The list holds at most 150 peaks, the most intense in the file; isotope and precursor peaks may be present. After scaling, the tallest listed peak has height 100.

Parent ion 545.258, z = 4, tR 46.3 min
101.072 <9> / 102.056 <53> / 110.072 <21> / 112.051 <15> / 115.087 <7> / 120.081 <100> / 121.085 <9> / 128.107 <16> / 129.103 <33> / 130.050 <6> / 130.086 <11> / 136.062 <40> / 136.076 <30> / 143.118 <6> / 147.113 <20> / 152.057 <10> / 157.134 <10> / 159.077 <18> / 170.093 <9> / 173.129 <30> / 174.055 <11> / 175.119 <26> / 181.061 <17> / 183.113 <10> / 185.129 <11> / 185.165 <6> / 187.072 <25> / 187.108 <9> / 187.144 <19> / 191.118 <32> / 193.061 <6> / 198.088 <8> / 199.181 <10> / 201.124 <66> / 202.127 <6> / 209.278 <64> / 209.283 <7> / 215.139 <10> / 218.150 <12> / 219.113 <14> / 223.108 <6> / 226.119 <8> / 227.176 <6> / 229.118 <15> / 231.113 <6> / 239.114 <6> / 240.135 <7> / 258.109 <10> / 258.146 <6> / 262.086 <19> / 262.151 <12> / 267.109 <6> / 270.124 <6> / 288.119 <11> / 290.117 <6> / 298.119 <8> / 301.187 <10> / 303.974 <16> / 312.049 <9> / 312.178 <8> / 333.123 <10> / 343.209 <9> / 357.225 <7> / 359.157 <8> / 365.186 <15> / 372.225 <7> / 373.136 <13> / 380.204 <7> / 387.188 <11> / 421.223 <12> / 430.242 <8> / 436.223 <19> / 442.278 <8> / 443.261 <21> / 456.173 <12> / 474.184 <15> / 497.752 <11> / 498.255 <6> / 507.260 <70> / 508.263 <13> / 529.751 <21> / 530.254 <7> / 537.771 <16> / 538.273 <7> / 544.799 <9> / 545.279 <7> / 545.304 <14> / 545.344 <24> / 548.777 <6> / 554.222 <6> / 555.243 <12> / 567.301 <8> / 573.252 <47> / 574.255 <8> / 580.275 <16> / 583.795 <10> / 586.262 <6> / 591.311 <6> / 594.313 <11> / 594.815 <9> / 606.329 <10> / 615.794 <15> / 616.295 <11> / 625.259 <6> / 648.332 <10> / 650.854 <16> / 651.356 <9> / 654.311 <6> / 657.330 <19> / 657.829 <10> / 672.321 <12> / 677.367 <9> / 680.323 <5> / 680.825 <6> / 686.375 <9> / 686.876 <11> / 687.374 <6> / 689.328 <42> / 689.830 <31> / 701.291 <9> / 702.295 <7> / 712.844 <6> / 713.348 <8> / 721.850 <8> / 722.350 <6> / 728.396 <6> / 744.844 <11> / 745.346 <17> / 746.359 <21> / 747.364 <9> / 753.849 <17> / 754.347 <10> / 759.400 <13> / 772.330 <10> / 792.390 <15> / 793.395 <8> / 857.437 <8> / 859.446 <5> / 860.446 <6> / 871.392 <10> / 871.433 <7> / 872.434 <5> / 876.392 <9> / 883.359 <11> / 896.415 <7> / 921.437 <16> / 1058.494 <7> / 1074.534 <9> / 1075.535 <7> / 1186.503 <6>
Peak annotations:
ion	m/z
y1+ +K	147.113
y2+ +A	218.150
y3+ +M(ox)	365.186
y4+ +A	436.223
y5+ +A	507.260
y6+ +V	606.329
y7+ +A	677.367
y8+ +D	792.390
y9+ +E	921.437
y10+ +H	1058.494
y10++	529.751
y11++ +T	580.275
y12++ +A	615.794
y13++ +F	689.328
y14++ +E	753.849
y17++ +ADV	896.415
b2+ +VT	201.124
b3+ +G	258.146
b4+ +E	387.188
b6+ +AD	573.252
b7+ +V	672.321
y1-H2O+	129.103
y1-NH3+	130.086
y3-CH4SO+	301.187
y4-CH4SO+	372.225
y5-CH4SO+	443.261
y8-CH4SO+	728.396
y9-CH4SO+	857.437
y10-CH4SO++	497.752
y12-CH4SO++	583.795
y13-CH4SO++	657.330
y13-H2O++	680.323
y14-CH4SO++	721.850
y14-H2O++	744.844
b2-H2O+	183.113
b3-H2O+	240.135
b6-H2O+	555.243
b7-H2O+	654.311
a2+	173.129
int(GEA)	258.109
int(TGE)	288.119
int(AAM(ox))	290.117
int(TGEA)	359.157
int(GEAD)	373.136
imm. E	102.056
imm. H	110.072
imm. F	120.081
imm. F isotope	121.085
b2+ isotope	202.127
y10-CH4SO++ isotope	498.255
y5+ isotope	508.263
y10++ isotope	530.254
b6+ isotope	574.255
y12++ isotope	616.295
y13-CH4SO++ isotope	657.829
y13-H2O++ isotope	680.825
y13++ isotope	689.830
y14-CH4SO++ isotope	722.350
y14-H2O++ isotope	745.346
y14++ isotope	754.347
y8+ isotope	793.395
Possible identities: {"VTGEADVEFATHEDAVAAM(ox)AK": 0.80, "VTGEADVEFATHEDAVAAMSK": 0.20}

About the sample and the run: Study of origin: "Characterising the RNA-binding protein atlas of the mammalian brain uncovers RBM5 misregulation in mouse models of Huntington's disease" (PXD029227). The analysed material came from Mus musculus. Recorded for this sample: material: brain hemisphere dissociated cells; genotype: wild type (R6/2 littermate); treatment: UV cross-linked (254 nm); extract: oligo(dT) pull-down of RNA-bound peptides; method: Q Exactive HF, C18 nanoLC, DDA. Proteins were subjected to digestion with trypsin. Precursors were fragmented using HCD.